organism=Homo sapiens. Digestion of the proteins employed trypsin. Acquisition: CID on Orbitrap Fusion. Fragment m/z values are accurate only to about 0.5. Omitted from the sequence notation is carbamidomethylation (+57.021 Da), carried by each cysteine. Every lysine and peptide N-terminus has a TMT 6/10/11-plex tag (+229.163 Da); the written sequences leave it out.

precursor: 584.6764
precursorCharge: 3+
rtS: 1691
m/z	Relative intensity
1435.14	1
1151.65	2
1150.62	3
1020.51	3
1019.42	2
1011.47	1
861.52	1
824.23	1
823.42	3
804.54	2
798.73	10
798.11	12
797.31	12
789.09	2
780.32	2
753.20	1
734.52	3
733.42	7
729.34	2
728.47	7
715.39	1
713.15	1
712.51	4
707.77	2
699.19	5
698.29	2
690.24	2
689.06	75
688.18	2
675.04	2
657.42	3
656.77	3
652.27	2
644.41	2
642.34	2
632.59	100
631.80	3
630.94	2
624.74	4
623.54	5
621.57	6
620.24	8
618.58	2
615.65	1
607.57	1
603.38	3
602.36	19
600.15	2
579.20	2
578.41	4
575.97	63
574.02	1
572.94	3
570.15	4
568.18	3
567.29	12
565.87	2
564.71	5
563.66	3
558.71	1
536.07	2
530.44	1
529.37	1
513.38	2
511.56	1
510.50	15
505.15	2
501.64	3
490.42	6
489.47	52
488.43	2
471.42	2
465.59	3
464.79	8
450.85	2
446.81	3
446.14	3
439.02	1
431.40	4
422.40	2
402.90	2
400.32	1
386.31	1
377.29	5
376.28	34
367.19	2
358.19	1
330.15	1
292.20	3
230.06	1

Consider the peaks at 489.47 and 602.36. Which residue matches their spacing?
They sit 112.89 apart, and that matches leucine or isoleucine (L/I) (residue mass 113.08).

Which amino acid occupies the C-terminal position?
Lysine [K].

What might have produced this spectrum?
EAVAQYQMIIK
Estimated confidence: almost certain
Other candidates: none

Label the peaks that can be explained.
y1 (376.28), y1 M+1 (377.29), y5 2+ (431.40), y2 (489.47), y2 M+1 (490.42), b7 2+ (510.50), b8-H2O 2+ or b8-NH3 2+ (567.29), b8 2+ (575.97), y3 (602.36), y3 M+1 (603.38), b9 2+ (632.59), b10 2+ (689.06), b5 (728.47), b5 M+1 (729.34), y4 (733.42), y4 M+1 (734.52), b8 (1150.62), b8 M+1 (1151.65)

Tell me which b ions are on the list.
b5, b7, b8, b9 and b10.

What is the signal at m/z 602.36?
The signal at m/z 602.36 is annotated y3: the last 3 residues (IIK), charge 1+.

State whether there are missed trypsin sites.
No missed sites.